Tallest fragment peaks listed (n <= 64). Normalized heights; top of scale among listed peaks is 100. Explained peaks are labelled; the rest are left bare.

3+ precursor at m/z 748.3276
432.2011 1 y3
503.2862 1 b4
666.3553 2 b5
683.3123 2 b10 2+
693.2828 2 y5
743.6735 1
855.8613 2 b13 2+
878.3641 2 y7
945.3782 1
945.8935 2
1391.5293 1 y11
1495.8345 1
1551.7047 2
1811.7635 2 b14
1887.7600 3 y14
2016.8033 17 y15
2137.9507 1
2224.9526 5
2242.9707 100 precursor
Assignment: LIEFYK(cm)HESC(cam)GQC(cam)TPC(cam)R
P(correct): 0.75
Other contenders: none found

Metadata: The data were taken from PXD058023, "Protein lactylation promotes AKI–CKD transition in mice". This sample is of Mus musculus origin. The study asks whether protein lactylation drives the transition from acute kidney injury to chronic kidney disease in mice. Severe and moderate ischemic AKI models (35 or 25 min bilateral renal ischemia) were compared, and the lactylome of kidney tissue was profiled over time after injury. Conditions of this sample: material: kidney. The digesting enzyme was trypsin. The experiment used timsTOF Pro as its mass spectrometer. The software merged each recognised isotope cluster into one peak at charge 1.